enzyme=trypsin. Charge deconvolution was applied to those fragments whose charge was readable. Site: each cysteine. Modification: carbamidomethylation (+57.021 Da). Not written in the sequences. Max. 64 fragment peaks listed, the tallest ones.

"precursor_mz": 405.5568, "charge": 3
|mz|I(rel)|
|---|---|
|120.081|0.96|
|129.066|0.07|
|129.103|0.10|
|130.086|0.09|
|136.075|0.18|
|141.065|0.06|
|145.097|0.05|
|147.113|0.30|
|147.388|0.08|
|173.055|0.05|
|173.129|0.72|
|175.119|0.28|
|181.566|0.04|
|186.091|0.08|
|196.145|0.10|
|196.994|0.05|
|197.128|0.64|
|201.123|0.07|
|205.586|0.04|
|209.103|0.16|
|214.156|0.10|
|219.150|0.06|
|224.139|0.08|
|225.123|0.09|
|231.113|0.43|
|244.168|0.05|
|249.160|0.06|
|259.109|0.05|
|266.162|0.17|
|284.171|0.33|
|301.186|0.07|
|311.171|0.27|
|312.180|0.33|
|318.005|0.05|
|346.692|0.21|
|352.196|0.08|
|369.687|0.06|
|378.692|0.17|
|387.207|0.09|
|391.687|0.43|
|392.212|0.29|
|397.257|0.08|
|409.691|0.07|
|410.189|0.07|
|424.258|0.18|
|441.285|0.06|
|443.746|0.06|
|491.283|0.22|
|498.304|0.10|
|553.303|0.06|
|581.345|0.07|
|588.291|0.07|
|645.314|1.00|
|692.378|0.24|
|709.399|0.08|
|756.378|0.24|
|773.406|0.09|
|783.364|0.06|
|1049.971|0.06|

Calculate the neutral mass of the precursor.
That works out to 1213.649 Da: (m/z − 1.00728) × 3.

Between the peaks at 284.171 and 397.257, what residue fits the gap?
The difference is 113.086, which corresponds to leucine or isoleucine (L/I), residue mass 113.084.

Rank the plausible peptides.
QLSLQM[+15.9949]TLHK, probability 99%

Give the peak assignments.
{"284.171": "y2", "147.113": "y1", "311.171": "b3-H2O", "756.378": "y6-NH3", "424.258": "b4-H2O", "378.692": "y6-NH3(2+)", "266.162": "y2-H2O", "129.103": "y1-H2O", "214.156": "a2", "498.304": "y4", "773.406": "y6", "130.086": "y1-NH3", "387.207": "y6(2+)", "225.123": "b2-NH3", "397.257": "y3", "352.196": "internal TLH", "709.399": "y6-CH4SO", "224.139": "b2-H2O", "301.186": "a3", "581.345": "y5-CH4SO", "443.746": "y7(2+)", "553.303": "b5-NH3"}

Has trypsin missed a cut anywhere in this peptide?
No missed sites.